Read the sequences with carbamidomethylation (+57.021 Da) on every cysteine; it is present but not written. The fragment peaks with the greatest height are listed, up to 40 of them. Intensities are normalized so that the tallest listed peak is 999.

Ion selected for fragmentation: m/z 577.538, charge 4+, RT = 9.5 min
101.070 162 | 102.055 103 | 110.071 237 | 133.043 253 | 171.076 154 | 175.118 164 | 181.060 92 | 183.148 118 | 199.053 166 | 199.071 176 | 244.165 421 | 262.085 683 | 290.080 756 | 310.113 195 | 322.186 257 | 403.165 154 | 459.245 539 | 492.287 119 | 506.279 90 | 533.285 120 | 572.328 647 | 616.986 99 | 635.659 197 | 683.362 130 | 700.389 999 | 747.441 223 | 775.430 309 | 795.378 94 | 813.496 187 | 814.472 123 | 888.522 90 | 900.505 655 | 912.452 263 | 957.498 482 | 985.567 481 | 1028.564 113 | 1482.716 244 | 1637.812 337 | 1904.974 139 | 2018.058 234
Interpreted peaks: 175.118 is y1 | 322.186 is y2 | 459.245 is y3 | 572.328 is y4 | 700.389 is y5 | 900.505 is y7 | 1028.564 is y8 | 1637.812 is y13 | 1904.974 is y16 | 635.659 is y16+++ | 2018.058 is y17 | 290.080 is b2 | 403.165 is b3 | 683.362 is y5-NH3 | 506.279 is y8-NH3++ | 795.378 is b14-H2O++ | 133.043 is a1 | 262.085 is a2 | 101.070 is imm(Q) | 102.055 is imm(E) | 110.071 is imm(H)
Proposed peptide: CELGPLHQQESQSLQLHFR (prob. 99%)
Modifications: only the fixed ones; Backbone bonds with an ion: 10 of 18; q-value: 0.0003; Order taken from the database: C1-E2, G4-L6, H7-S11, S13-L14

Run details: enzyme=trypsin. Instrument: Orbitrap Fusion Lumos.